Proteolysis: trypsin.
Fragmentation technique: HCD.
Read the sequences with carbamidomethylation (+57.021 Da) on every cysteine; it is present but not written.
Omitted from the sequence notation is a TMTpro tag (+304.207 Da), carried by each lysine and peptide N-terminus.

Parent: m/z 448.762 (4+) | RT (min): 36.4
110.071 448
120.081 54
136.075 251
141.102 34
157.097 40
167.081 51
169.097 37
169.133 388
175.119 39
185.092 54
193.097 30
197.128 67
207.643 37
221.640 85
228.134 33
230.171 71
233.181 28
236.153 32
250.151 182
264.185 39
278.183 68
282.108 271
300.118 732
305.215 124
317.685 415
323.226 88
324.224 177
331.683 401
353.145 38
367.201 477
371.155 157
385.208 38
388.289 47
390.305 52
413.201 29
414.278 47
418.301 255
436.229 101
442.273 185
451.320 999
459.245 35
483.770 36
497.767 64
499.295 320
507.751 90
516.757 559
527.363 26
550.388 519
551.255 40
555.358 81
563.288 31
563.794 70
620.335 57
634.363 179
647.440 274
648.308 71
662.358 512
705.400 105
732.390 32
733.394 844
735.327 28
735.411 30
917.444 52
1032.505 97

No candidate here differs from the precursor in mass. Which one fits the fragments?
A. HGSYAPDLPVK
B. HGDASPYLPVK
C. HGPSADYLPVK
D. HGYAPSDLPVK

Candidate D. Count the b and y ions that match: 11 for A, 10 for B, 10 for C and 15 for D.

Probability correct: 99%
Peak identities:
110.071,H immonium
136.075,Y immonium
141.102,internal-AP-CO
157.097,internal-PS-CO
167.081,internal-PS-H2O
169.097,internal-AP
169.133,internal-PV-CO
185.092,internal-PS
197.128,internal-PV
221.640,b1^2
250.151,b2^2
282.108,internal-PSD-H2O
300.118,internal-PSD
305.215,whole tag
324.224,y3^2
331.683,b3^2
367.201,b4^2
371.155,internal-APSD
413.201,internal-PSDL
414.278,a1
442.273,b1
451.320,y1
459.245,b6^2
499.295,b2
507.751,b7-H2O^2
516.757,b7^2
550.388,y2
634.363,a3
647.440,y3
662.358,b3
705.400,a4
733.394,b4
1032.505,b7